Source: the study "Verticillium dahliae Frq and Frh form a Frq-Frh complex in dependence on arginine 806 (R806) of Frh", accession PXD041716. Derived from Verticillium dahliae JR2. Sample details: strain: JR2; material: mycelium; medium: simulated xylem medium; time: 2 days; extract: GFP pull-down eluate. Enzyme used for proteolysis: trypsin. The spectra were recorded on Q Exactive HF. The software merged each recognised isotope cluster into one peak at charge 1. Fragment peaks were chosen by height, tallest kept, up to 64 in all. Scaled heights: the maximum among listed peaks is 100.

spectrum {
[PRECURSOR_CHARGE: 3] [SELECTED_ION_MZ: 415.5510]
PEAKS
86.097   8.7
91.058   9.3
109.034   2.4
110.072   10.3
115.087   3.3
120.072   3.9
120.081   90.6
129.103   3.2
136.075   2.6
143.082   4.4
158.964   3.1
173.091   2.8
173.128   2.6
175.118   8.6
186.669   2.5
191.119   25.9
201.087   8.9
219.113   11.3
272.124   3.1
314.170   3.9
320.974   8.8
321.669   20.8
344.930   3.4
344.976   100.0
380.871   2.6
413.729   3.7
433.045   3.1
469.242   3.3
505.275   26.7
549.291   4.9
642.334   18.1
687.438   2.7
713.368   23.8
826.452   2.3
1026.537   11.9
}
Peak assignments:
- immonium L/I, 86.097
- immonium H, 110.072
- int. AA-CO, 115.087
- immonium F, 120.081
- int. AA, 143.082
- int. AE-CO, 173.091
- y1+, 175.118
- a2+, 191.119
- int. AE, 201.087
- b2+, 219.113
- int. AAE, 272.124
- int. AEI, 314.170
- y6++, 321.669
- y8++, 413.729
- y9-H2O++, 469.242
- y5+, 505.275
- y11++, 549.291
- y6+, 642.334
- y7+, 713.368
- y8+, 826.452
- y10+, 1026.537
Plausible peptides:
  FAAEIAHGVSSR | 99%
Mods: none
Theoretical neutral mass: 1243.6309 Da
Mass error: +0.2 ppm
Termini: one end was not made by the enzyme
Order taken from the database: A3-E4, G8-S11